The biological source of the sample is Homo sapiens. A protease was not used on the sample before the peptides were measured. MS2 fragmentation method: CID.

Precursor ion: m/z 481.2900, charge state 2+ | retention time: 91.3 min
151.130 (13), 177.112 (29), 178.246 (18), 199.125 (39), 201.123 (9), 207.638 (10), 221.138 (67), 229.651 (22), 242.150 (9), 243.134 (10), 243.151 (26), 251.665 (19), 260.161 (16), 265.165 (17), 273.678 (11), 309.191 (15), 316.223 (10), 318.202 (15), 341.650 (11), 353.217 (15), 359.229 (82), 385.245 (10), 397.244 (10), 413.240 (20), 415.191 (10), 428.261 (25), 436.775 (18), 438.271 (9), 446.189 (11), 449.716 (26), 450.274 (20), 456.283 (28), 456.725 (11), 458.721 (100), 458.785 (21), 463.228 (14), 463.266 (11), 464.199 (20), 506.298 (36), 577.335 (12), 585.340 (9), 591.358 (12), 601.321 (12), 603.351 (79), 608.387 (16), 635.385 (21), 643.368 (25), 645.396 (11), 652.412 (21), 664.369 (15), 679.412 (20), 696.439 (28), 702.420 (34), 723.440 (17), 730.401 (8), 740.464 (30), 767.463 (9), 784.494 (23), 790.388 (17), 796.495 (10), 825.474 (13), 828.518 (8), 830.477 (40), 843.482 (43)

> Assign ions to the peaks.
260.161 = y(2); 359.229 = y(3); 506.298 = y(4); 577.335 = y(5); 664.369 = y(6); 385.245 = b(4); 456.283 = b(5); 603.351 = b(6); 702.420 = b(7); 830.477 = b(8); 242.150 = y(2)-H2O; 243.134 = y(2)-NH3; 438.271 = b(5)-H2O; 585.340 = b(6)-H2O

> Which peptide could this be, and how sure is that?
ALLSAFVQL
ID confidence: 99%
Lower-ranked matches: n/a

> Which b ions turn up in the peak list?
b4, b5, b6, b7 and b8.